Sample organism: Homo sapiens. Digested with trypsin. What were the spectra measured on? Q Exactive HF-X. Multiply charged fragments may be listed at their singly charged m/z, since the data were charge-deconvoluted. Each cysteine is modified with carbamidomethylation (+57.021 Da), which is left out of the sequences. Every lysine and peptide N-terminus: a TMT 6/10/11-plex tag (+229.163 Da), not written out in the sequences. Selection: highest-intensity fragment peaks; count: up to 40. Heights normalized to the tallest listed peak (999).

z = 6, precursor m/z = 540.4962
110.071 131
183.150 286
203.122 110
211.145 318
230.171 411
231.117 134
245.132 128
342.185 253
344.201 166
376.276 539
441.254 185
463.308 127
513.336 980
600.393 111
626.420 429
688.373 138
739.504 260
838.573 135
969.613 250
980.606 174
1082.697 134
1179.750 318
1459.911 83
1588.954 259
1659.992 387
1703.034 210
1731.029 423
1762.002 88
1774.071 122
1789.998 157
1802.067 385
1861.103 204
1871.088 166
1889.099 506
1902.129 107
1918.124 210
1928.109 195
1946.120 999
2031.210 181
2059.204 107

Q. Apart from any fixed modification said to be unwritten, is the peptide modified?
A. None to report.

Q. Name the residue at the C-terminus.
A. K = lysine.

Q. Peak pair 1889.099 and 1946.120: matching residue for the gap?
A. The separation is 57.021, consistent with glycine (G) at residue mass 57.021.

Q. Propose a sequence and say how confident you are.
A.
* TLEDGKKEAAASGLPLMVIIHK, 99%

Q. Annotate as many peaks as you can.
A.
376.276: y1
513.336: y2
626.420: y3
739.504: y4
838.573: y5
969.613: y6
1082.697: y7
1179.750: y8
688.373: b4
1459.911: b7
1588.954: b8
1659.992: b9
1731.029: b10
1802.067: b11
1889.099: b12
1946.120: b13
2059.204: b14
1762.002: y15-NH3
1871.088: b12-H2O
1928.109: b13-H2O
1703.034: a10
1774.071: a11
1861.103: a12
1918.124: a13
2031.210: a14
183.150: int LP-CO
203.122: int MV-CO
211.145: int LP
231.117: int MV
245.132: int LM
342.185: int PLM
344.201: int LMV
441.254: int PLMV
110.071: immonium H
230.171: tag ion

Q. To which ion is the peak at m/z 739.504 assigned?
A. Ion: y4. m/z: 739.504. Corresponds to the last 4 residues (IIHK), charge 1+.